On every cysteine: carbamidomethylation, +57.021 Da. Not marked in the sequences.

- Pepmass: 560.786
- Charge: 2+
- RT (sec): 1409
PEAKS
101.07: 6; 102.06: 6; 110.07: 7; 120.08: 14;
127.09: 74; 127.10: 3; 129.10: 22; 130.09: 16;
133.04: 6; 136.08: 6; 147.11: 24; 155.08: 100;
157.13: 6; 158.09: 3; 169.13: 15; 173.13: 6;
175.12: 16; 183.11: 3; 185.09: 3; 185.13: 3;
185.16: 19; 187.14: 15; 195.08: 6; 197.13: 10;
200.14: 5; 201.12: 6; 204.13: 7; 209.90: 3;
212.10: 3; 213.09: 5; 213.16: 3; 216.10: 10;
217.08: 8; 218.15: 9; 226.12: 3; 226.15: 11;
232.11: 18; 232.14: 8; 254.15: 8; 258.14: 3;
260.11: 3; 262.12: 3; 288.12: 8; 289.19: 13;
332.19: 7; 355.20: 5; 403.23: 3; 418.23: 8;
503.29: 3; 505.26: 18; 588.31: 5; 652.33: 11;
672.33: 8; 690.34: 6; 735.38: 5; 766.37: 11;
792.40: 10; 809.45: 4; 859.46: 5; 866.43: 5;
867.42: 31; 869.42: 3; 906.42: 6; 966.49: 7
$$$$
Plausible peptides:
1. GPVTNFSEAAK	99%
PTMs: none
Backbone bonds with an ion: 9 of 10
Protein: glutamate-1-semialdehyde 2,1-aminomutase (PTTT1_LOCUS9835, A0A8J9S1V9)
Taxon: Phaeodactylum tricornutum
Observed mass: 1119.557 Da
What each peak is: 102.06 -> imm. E, 120.08 -> imm. F, 127.09 -> a2, 129.10 -> y1-18, 130.09 -> y1-17, 147.11 -> y1, 155.08 -> b2, 169.13 -> int(PV-28), 197.13 -> int(PV), 200.14 -> y2-18, 201.12 -> y2-17, 216.10 -> int(TN), 217.08 -> int(SE), 218.15 -> y2, 226.15 -> a3, 254.15 -> b3, 262.12 -> int(NF), 288.12 -> int(SEA), 289.19 -> y3, 355.20 -> b4, 418.23 -> y4, 505.26 -> y5, 652.33 -> y6, 766.37 -> y7, 867.42 -> y8, 966.49 -> y9

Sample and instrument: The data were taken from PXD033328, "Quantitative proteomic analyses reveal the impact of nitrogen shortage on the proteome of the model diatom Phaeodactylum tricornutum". Derived from Phaeodactylum tricornutum. Conditions of this sample: strain: Pt1 CCMP2561; material: cells; time: 7 days. The proteins were cleaved with trypsin. Instrument and fragmentation method: Q Exactive HF, HCD.